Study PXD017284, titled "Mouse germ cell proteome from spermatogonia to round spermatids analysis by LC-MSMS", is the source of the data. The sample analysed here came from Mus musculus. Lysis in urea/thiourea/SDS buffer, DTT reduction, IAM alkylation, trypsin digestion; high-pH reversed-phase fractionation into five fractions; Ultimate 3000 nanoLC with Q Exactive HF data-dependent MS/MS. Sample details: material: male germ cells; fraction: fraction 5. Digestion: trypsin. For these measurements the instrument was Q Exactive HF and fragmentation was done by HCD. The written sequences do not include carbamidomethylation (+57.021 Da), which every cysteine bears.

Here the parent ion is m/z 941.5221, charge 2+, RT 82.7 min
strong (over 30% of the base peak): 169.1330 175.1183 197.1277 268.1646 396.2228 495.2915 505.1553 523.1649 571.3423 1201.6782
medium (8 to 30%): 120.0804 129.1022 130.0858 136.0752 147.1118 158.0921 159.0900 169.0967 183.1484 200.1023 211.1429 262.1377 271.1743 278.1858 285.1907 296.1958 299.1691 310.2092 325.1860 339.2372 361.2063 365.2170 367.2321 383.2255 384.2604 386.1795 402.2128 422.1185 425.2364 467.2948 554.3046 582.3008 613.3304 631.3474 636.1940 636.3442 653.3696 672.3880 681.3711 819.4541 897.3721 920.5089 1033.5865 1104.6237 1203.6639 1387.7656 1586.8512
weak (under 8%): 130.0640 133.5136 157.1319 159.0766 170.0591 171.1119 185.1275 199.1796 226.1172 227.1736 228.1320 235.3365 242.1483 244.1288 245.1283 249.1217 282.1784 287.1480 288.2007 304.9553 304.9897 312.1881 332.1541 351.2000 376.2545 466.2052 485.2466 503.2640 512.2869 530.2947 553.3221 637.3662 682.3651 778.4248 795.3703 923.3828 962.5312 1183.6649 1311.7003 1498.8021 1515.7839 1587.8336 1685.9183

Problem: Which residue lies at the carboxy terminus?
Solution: Lysine, symbol K.

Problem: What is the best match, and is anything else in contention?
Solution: VPVAQWPALTFTPLVDK, probability 0.99

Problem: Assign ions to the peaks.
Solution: y11 at 1201.6782; y5 at 571.3423; b2 at 197.1277; a2 at 169.1330; PVAQ internal at 396.2228; b5 at 495.2915; PVA internal at 268.1646; b4 at 367.2321; PVAQW internal at 582.3008; Imm-F at 120.0804; b6 at 681.3711; y6 at 672.3880; a6 at 653.3696; y12 at 1387.7656; PL internal at 211.1429; y2 at 262.1377; b3 at 296.1958; AQ internal at 200.1023; y3 at 361.2063; y8 at 920.5089; y1-H2O at 129.1022; Imm-W at 159.0900; y1 at 147.1118; y7 at 819.4541; PL-CO internal at 183.1484; PLVD internal at 425.2364; a4 at 339.2372; PA internal at 169.0967; y1-NH3 at 130.0858; y9 at 1033.5865; VAQ internal at 299.1691; b3-H2O at 278.1858; PLV internal at 310.2092; PALT internal at 383.2255; y14 at 1586.8512; y10 at 1104.6237; AQW internal at 386.1795; a5 at 467.2948; AL internal at 185.1275; VA internal at 171.1119; VAQW internal at 485.2466; PAL internal at 282.1784; PALTF internal at 530.2947; TPL internal at 312.1881; TF internal at 249.1217; b7 at 778.4248; y13-NH3 at 1498.8021; AL-CO internal at 157.1319; y11-H2O at 1183.6649; y15 at 1685.9183; b9 at 962.5312; y2-H2O at 244.1288; b12 at 1311.7003

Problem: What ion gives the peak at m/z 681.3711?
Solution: m/z 681.3711 is labelled b6, which refers to the first 6 residues (VPVAQW), charge 1+.

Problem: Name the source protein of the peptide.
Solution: Lysine-specific demethylase 3B (Kdm3b, Q6ZPY7), residues 113 to 129.